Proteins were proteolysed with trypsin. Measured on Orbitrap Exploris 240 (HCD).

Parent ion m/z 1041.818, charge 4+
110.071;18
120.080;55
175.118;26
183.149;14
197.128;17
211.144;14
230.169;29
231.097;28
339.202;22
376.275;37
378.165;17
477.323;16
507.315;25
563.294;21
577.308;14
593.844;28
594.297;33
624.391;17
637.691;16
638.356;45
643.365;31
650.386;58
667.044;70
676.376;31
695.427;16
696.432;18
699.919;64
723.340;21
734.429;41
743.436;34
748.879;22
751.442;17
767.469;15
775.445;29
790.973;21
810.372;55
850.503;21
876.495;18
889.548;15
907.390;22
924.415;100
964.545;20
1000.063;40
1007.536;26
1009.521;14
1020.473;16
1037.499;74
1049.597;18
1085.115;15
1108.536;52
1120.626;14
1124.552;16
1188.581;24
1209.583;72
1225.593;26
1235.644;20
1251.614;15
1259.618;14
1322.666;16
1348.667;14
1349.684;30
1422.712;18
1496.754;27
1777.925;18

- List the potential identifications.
  (tmt)-K(tmt)SSQPEALVSLTNNAVAFAPLQTLTDEEIMMK(tmt) (99%)

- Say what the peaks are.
  b9^2 699.919; b8^2 650.386; imm F 120.080; y3 638.356; b10-H2O^2 734.429; b15^2 1000.063; y1 376.275; b10^2 743.436; intact tag 230.169; b7^2 593.844; y8 1225.593; y2 507.315; int PLQ 339.202; b11-H2O^2 790.973; b12^2 850.503; b14^2 964.545; b16^2 1049.597; y13 1777.925; y10-NH3 1422.712; y4 751.442; y7 1124.552; b17^2 1085.115; b4 889.548; y6 1009.521

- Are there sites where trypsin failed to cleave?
  1, C-terminal to K1.

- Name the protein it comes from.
  Short/branched chain specific acyl-CoA dehydrogenase, mitochondrial (Acadsb, Q9DBL1), residues 34 to 65.

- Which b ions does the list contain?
  b4, b7, b8, b9, b10, b12, b14, b15, b16 and b17.

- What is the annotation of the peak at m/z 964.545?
  That peak, m/z 964.545, is b14^2: the first 14 residues (KSSQPEALVSLTNN), charge 2+.